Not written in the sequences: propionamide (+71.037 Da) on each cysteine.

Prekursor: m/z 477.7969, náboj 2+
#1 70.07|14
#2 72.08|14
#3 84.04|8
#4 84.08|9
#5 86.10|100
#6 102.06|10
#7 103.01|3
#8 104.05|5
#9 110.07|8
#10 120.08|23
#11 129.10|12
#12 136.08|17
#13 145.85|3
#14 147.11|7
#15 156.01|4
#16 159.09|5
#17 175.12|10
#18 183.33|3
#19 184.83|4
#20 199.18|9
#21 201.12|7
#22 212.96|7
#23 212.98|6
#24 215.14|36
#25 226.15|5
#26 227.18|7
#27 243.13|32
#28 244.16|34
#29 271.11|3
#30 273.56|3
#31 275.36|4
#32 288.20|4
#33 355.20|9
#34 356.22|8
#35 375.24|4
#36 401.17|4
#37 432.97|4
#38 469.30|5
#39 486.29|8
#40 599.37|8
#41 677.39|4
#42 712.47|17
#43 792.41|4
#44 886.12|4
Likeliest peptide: LELILEPK (secure, 99%)
Modified residues: none
Formula: C45H79N9O13
Theoretical neutral mass: 953.5797 Da
Error: -0.5 ppm
Intensity explained: 68%
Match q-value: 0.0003
Precursor neutral mass: 953.579 Da
Order not fixed by the main ion series: L1-E2, L5-E6
Assigned peaks: immonium P = 70.07 | immonium E-H2O = 84.04 | immonium K-NH3 = 84.08 | immonium L/I = 86.10 | immonium E = 102.06 | y1-H2O = 129.10 | y1 = 147.11 | LI-CO internal = 199.18 | a2 = 215.14 | y2-H2O = 226.15 | LI internal = 227.18 | b2 = 243.13 | y2 = 244.16 | y3-H2O = 355.20 | b3 = 356.22 | b4 = 469.30 | y4 = 486.29 | y5 = 599.37 | y6 = 712.47

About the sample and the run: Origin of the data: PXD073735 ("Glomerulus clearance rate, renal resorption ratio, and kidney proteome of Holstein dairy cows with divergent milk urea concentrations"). Sample from Bos taurus. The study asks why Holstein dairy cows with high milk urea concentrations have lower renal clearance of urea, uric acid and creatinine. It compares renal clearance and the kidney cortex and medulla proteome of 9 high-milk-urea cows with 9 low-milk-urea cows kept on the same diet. The sample: strain: German Holstein; material: kidney cortex and medulla; medium: total mixed ration, 15% crude protein. Digestion protease: trypsin. Acquisition was done on Q Exactive HF.